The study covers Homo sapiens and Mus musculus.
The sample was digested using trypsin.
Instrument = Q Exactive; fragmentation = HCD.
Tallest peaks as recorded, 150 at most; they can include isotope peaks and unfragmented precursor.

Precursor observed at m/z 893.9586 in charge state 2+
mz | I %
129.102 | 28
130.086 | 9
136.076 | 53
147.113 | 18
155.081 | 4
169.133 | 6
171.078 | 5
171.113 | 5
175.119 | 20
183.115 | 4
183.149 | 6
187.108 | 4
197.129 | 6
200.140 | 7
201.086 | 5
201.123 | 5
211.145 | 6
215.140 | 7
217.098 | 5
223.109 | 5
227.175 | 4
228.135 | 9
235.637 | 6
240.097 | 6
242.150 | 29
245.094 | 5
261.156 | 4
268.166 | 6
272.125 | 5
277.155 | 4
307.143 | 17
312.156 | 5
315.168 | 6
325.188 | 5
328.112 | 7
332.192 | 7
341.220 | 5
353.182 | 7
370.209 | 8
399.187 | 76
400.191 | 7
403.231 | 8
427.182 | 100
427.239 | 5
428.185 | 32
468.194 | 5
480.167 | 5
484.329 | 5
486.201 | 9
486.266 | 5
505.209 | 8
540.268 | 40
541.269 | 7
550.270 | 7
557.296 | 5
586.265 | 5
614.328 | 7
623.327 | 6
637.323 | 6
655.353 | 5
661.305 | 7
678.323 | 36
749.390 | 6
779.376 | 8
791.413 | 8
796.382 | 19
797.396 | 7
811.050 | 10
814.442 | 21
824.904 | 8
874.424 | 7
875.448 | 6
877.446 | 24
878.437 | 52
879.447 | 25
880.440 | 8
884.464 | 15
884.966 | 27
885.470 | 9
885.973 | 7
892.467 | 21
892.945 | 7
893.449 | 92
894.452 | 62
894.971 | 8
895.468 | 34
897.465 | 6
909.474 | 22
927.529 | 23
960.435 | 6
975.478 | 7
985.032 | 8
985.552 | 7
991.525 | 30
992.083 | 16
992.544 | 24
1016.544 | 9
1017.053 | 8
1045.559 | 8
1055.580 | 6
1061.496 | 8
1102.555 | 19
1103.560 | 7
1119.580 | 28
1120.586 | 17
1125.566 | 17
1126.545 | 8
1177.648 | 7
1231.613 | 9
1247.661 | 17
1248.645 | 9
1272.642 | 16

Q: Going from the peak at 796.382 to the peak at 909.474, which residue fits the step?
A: Difference 113.092, in line with leucine or isoleucine (L/I) (residue mass 113.084).

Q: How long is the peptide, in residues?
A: 16 amino acid residues.

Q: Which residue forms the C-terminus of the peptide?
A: Lysine, K.

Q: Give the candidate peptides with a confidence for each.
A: [-17.0265]-QTDVLQQLSIQM[+15.9949]ANAK (prob. 99%)

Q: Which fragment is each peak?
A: 129.102 [y1-H2O]; 130.086 [y1-NH3]; 147.113 [y1]; 200.140 [y2-H2O]; 201.123 [y2-NH3]; 315.168 [y3-NH3]; 328.112 [b3]; 332.192 [y3]; 341.220 [int VLQ]; 370.209 [int LQQ]; 399.187 [a4]; 400.191 [a4 13C]; 403.231 [y4]; 427.182 [b4]; 428.185 [b4 13C]; 486.266 [y5-CH4SO]; 540.268 [b5]; 541.269 [b5 13C]; 550.270 [y5]; 614.328 [y6-CH4SO]; 661.305 [y6-NH3]; 678.323 [y6]; 791.413 [y7]; 796.382 [b7]; 814.442 [y8-CH4SO]; 878.437 [y8]; 879.447 [y8 13C]; 909.474 [b8]; 927.529 [y9-CH4SO]; 991.525 [y9]; 1055.580 [y10-CH4SO]; 1102.555 [y10-NH3]; 1103.560 [y10-NH3 13C]; 1119.580 [y10]; 1120.586 [y10 13C]; 1247.661 [y11]

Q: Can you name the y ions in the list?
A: y1, y3, y4, y5, y6, y7, y8, y9, y10 and y11.

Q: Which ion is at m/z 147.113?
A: The peak at m/z 147.113 is the ion y1, which here means the last residue (K), charge 1+.

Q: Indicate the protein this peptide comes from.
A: Cytoplasmic dynein 1 heavy chain 1 (DYNC1H1, Q14204, Homo sapiens), residues 1850 to 1865 (shared; other genes: 1).

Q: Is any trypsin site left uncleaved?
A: No missed sites.